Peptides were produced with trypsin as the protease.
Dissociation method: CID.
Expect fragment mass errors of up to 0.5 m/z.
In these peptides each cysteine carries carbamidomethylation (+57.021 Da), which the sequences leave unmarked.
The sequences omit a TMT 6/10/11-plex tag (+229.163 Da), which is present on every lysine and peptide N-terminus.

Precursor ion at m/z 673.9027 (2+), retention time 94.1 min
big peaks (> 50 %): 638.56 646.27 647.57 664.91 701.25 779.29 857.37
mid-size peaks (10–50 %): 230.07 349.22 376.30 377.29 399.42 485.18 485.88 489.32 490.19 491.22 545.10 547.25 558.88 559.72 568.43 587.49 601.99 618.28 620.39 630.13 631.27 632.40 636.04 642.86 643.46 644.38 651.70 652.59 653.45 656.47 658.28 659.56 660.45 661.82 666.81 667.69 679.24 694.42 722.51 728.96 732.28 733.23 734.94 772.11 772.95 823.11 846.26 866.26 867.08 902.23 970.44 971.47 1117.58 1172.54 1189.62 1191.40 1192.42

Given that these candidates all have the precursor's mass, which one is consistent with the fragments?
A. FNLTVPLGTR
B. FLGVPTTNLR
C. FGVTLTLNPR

It's B: FLGVPTTNLR. Matched b and y ions stand at 6 for A, 9 for B and 4 for C.

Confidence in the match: 95%
Marked peaks: {"701.25": "y(6)", "646.27": "b(4)", "664.91": "precursor-H2O 2+", "857.37": "y(8)", "970.44": "y(9)", "485.88": "y(9) 2+", "490.19": "b(2)", "547.25": "b(3)", "618.28": "a(4)", "971.47": "y(9) isotope", "349.22": "a(1)", "1172.54": "b(9)"}